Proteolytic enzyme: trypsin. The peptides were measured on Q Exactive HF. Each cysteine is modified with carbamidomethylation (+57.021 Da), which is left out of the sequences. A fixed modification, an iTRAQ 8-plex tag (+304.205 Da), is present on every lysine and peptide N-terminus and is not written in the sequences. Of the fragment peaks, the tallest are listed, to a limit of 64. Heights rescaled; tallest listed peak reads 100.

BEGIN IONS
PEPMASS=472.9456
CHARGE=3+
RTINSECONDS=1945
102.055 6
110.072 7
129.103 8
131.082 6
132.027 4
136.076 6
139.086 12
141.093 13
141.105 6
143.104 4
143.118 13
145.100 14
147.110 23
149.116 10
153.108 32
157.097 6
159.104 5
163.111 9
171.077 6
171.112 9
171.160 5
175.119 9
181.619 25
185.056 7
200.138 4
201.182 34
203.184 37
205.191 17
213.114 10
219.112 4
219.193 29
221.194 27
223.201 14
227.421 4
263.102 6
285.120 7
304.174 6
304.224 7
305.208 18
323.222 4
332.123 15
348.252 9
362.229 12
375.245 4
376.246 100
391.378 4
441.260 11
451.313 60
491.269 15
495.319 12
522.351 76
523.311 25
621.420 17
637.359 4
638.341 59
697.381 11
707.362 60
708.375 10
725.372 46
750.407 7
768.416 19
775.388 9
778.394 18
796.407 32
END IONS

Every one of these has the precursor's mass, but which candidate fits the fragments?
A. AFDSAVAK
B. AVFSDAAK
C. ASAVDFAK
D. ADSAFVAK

A (AFDSAVAK).

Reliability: 99%
Interpreted peaks:
| m/z | ion |
|---|---|
| 143.118 | int(AV-CO) |
| 171.112 | int(AV) |
| 263.102 | int(FD) |
| 305.208 | intact tag |
| 348.252 | a(1) |
| 376.246 | b(1) |
| 451.313 | y(1) |
| 495.319 | a(2) |
| 522.351 | y(2) |
| 523.311 | b(2) |
| 621.420 | y(3) |
| 638.341 | b(3) |
| 707.362 | b(4)-H2O |
| 725.372 | b(4) |
| 768.416 | a(5) |
| 778.394 | b(5)-H2O |
| 796.407 | b(5) |